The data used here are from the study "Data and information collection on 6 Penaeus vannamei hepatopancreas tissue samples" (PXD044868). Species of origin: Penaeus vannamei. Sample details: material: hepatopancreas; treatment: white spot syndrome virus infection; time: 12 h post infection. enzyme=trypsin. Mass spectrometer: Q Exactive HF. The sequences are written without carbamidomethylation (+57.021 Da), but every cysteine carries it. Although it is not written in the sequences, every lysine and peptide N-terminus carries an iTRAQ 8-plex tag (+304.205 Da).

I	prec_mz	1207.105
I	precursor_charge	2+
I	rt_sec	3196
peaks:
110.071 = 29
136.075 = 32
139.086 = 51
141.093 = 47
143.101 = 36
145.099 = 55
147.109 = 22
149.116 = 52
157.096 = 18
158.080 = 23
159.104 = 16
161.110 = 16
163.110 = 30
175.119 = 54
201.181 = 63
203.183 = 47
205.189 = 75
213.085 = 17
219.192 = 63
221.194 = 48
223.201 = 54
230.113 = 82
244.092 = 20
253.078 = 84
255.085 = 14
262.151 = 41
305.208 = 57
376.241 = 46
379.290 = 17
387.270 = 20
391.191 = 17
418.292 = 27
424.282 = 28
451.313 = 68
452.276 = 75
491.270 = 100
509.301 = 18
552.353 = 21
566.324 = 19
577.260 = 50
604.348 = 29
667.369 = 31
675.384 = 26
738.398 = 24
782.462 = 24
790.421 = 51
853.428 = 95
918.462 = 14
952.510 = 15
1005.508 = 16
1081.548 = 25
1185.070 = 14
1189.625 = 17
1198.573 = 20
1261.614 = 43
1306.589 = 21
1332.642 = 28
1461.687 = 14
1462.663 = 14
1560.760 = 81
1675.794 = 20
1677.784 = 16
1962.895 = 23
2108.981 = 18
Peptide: FGGTAN(deam)VEAPLTMIEGEESR
How sure: confident
Alternative assignments: none found
Formula: C96[13C]7H165N26[15N]O37S; Matched intensity: 33%; Cleavages seen: 13 of 19; From protein: VWFA domain-containing protein (C7M84_015310, A0A423SR26); Location: 349-368; Measured neutral mass: 2412.195 Da; Stretches of unproven order: P10-E15, G16-E17
Marked peaks:
  175.12 y1
  230.11 internal-GTA
  262.15 y2
  391.19 y3
  424.28 a1
  452.28 b1
  509.30 b2
  566.32 b3
  577.26 y5
  667.37 b4
  738.40 b5
  853.43 b6
  952.51 b7
  1081.55 b8
  1198.57 p-NH3 2+
  1261.61 y11
  1332.64 y12
  1461.69 y13
  1560.76 y14
  1675.79 y15